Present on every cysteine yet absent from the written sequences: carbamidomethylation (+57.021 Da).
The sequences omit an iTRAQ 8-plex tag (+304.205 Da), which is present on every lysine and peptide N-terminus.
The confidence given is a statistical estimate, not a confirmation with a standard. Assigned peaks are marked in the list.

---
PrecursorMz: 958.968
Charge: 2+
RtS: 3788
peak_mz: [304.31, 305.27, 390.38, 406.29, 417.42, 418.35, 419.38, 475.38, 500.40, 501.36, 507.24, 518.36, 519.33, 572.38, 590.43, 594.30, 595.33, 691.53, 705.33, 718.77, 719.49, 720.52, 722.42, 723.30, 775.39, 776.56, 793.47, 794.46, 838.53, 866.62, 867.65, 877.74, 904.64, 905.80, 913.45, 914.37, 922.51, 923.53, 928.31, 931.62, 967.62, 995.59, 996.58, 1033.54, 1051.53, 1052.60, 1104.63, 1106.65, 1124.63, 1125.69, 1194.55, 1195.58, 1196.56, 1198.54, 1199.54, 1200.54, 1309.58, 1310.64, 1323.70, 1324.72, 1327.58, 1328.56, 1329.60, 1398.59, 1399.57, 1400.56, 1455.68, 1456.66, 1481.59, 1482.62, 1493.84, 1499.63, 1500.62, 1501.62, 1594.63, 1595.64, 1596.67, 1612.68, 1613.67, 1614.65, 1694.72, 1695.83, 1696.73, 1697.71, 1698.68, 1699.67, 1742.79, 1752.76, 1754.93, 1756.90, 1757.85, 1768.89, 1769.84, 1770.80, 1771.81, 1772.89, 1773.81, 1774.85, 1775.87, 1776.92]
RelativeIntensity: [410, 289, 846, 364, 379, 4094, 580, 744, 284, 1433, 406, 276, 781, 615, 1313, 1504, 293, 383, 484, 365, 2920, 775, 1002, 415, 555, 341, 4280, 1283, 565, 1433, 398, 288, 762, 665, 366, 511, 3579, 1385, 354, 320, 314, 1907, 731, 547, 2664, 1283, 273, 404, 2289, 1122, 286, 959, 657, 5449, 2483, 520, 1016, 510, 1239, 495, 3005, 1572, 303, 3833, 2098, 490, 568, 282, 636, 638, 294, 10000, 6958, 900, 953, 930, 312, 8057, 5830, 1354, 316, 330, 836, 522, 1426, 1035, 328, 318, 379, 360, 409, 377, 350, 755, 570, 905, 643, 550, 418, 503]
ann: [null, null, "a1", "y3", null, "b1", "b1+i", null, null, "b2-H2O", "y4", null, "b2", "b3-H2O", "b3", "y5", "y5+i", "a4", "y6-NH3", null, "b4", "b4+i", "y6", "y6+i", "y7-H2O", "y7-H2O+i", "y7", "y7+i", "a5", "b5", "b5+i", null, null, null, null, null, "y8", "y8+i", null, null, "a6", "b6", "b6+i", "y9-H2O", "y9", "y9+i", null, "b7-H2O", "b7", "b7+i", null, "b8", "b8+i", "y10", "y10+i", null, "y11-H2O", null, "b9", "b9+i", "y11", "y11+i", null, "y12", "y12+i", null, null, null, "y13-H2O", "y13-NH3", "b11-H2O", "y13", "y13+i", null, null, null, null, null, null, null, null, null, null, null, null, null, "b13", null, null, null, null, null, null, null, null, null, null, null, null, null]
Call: LTAEFEEAQSTACR
Estimated confidence: confident
Other candidates: nothing close
PTMs: only the fixed ones | Molecular formula: C73[13C]7H129N22[15N]O29S | Monoisotopic mass: 1915.9252 Da | Explained intensity: 69% | Bonds covered: 12 of 13 | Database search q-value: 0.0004 | Protein match: Ribosome-binding protein 1 (Rrbp1, F1M853) | Position in protein: 1354-1367 | Observed mass: 1915.921 Da

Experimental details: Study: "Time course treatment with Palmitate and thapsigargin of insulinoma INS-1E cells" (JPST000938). This sample is of Rattus rattus origin. Sample conditions: material: INS-1E insulinoma cells; strain: INS-1E. Enzymatic digestion was performed using trypsin. The instrument was LTQ Orbitrap Velos, and the fragmentation method was CID. Fragment masses are of low resolution, good to about 0.5 m/z.